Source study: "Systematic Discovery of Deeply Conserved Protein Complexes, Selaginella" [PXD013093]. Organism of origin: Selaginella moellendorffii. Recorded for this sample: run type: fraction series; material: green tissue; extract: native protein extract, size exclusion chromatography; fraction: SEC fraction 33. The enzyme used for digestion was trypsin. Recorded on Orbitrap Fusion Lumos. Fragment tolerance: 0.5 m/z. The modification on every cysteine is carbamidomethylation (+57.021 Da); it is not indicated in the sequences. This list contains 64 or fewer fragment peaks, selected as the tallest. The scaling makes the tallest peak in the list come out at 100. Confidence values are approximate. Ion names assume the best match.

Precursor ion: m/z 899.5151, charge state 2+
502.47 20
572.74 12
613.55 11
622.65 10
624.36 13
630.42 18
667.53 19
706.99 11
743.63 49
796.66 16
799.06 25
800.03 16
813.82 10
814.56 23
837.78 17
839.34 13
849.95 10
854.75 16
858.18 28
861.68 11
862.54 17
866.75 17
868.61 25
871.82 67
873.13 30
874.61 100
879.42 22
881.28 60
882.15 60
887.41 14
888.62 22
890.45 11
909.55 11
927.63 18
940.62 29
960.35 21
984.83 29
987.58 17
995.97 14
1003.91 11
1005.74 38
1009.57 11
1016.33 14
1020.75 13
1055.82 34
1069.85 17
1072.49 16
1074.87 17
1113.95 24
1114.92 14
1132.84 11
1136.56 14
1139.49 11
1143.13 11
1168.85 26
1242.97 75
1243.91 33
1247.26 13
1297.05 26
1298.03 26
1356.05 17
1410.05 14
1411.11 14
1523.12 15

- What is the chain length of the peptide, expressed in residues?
  Number of residues: 15.

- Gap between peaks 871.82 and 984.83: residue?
  The gap amounts to 113.01; the matching residue is leucine or isoleucine (L/I) at residue mass 113.08.

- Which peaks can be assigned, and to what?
  * 502.47 = y4
* 630.42 = y5
* 667.53 = b6-H2O
* 743.63 = y6
* 796.66 = b7-H2O
* 814.56 = b7
* 854.75 = y7-NH3
* 871.82 = y7
* 927.63 = b8
* 984.83 = y8
* 1055.82 = b9
* 1113.95 = y9
* 1114.92 = y9 M+1
* 1168.85 = b10
* 1242.97 = y10
* 1243.91 = y10 M+1
* 1297.05 = b11
* 1298.03 = b11 M+1
* 1356.05 = y11
* 1410.05 = b12
* 1411.11 = b12 M+1
* 1523.12 = b13

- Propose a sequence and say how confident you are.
  - ISELLEEIQLQLLEK, probability 99%